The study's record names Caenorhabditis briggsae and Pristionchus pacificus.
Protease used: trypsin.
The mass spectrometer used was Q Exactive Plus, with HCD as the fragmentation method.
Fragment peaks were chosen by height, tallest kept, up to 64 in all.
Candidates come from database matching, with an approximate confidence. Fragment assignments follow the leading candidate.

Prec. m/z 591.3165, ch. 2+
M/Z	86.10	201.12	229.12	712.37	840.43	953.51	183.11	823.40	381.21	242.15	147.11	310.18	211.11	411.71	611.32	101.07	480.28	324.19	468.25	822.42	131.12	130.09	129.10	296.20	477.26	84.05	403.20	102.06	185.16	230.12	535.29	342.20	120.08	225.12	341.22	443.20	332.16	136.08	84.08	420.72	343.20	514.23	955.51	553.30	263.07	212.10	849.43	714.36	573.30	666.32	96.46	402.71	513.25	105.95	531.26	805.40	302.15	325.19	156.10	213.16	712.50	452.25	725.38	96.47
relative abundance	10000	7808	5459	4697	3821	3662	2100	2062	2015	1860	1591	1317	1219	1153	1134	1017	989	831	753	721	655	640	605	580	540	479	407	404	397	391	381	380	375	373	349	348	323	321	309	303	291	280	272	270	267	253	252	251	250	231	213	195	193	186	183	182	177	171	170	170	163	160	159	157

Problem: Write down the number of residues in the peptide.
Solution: A total of 10 residues.

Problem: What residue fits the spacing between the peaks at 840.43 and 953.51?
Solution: Between the peaks lies a gap of 113.08, matching leucine or isoleucine (L/I), for which the residue mass is 113.08.

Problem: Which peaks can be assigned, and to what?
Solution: 84.05 immonium E-18, 84.08 immonium K-17, 86.10 immonium L/I, 101.07 immonium Q, 102.06 a1, 129.10 y1-18, 130.09 y1-17, 136.08 immonium Y, 147.11 y1, 185.16 internal-VI-28, 201.12 a2, 211.11 b2-18, 213.16 internal-VI, 229.12 b2, 242.15 internal-IQ, 302.15 internal-MVA, 310.18 y2, 324.19 b3-18, 332.16 internal-TMV, 341.22 internal-VIQ, 342.20 b3, 343.20 internal-IQT, 381.21 y3, 403.20 internal-TMVA, 411.71 y7-18^2, 420.72 y7^2, 452.25 b4-18, 468.25 y8-18^2, 477.26 y8^2, 480.28 y4, 553.30 b5-18, 611.32 y5, 712.37 y6, 822.42 y7-18, 823.40 y7-17, 840.43 y7, 953.51 y8

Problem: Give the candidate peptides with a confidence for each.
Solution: EVIQTMVAYK
Match probability: 0.99
Competing matches: none close